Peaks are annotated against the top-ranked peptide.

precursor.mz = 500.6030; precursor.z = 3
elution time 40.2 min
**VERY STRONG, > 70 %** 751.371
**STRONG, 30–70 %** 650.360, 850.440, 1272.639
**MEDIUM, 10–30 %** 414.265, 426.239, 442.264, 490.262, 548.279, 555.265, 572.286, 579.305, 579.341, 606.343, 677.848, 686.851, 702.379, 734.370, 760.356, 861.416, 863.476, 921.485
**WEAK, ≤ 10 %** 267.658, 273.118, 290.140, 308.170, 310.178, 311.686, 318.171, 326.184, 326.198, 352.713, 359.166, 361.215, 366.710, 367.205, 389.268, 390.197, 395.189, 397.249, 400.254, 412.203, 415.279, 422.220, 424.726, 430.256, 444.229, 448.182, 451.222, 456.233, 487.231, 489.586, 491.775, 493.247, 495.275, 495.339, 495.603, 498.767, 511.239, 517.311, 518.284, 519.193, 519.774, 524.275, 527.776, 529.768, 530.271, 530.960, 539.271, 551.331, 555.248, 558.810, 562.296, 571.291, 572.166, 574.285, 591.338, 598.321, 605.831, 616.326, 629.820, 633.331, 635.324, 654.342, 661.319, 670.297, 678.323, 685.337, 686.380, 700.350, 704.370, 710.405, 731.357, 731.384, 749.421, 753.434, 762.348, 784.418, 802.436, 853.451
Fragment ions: 490.262 = y4 | 751.371 = y6 | 850.440 = y7 | 921.485 = y8 | 529.768 = y9^2+ | 579.305 = y10^2+ | 1272.639 = y11 | 442.264 = b4 | 650.360 = b6 | 749.421 = b7 | 863.476 = b8 | 605.831 = b11^2+ | 273.118 = y2-17 | 677.848 = y12-17^2+ | 562.296 = b5-17 | 633.331 = b6-17 | 366.710 = b7-17^2+ | 654.342 = b12-18^2+ | 308.170 = int. VHA | 530.271 = y9^2+ 13C
Proposed sequence: KVDVHAVNFTVDR (99%)
PTMs: none | Molecular formula: C66H106N20O20 | Monoisotopic mass: 1498.7892 Da | Precursor error: -1.4 ppm | Cleavages seen: 9 of 12 | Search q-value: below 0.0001 | Order taken from the database: K1-V2, T10-V11, D12-R13

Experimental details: The specimen is from Flavobacterium johnsoniae. Conditions of this sample: medium: CYE medium. Protease used: trypsin. Recorded on timsTOF Pro.